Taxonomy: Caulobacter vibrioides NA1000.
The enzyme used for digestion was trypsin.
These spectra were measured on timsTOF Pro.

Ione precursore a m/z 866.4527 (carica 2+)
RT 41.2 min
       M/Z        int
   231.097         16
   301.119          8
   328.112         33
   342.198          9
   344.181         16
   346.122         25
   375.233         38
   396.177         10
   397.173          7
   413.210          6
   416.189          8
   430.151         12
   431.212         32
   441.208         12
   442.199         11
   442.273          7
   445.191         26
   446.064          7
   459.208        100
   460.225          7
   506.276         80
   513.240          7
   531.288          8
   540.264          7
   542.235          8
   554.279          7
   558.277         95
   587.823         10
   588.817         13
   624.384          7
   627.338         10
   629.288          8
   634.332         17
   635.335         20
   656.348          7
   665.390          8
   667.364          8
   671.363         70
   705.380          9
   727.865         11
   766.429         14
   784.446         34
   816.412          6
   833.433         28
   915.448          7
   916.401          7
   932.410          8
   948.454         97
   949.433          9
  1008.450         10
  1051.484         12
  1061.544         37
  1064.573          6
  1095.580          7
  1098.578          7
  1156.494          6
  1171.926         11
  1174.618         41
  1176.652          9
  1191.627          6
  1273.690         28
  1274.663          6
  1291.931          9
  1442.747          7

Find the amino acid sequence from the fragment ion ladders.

Precursor record: m/z 866.4527 | charge 2+ | neutral mass 1730.891 Da.

y ions: C-terminus first, starting mass water plus a proton (19.018):
y(n) 375.233: +356.215 = an unassigned stretch
y(n) 506.276: +131.043 = M
y(n) 634.332: +128.056 = Q
y(n) 705.380: +71.048 = A
y(n) 833.433: +128.053 = Q
y(n) 948.454: +115.021 = D
y(n) 1061.544: +113.090 = L/I
y(n) 1174.618: +113.074 = L/I
y(n) 1273.690: +99.072 = V
Delta (MH+ - last y): 458.21 = an unassigned stretch

With a proton (1.007) as the starting point, the b ladder from the N-terminus reads:
b(n) 346.122: +345.115 = an unassigned stretch
b(n) 459.208: +113.086 = L/I
b(n) 558.277: +99.069 = V
b(n) 671.363: +113.086 = L/I
b(n) 784.446: +113.083 = L/I
b(n) 1098.578: +314.132 = a gap that may be Q + W (this step gives no order)

Partial sequence: <345.115>LVLLDQAQM<356.215>. L is written for L/I.

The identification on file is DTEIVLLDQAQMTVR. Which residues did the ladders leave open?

Gap 345.115 -> DTE (345.117)
Gap 356.215 -> TVR (356.217)
Peptide mass: 1730.887 Da (calculated).

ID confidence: near certain
Fragment matches:
* 231.10 = internal TE
* 328.11 = b3-H2O
* 344.18 = internal TEI
* 346.12 = b3
* 375.23 = y3
* 431.21 = a4
* 459.21 = b4
* 460.23 = internal QMTV
* 506.28 = y4
* 540.26 = b5-H2O
* 558.28 = b5
* 587.82 = y10(2+)
* 634.33 = y5
* 671.36 = b6
* 705.38 = y6
* 766.43 = b7-H2O
* 784.45 = b7
* 816.41 = y7-NH3
* 833.43 = y7
* 948.45 = y8
* 1061.54 = y9
* 1098.58 = b10
* 1174.62 = y10
* 1273.69 = y11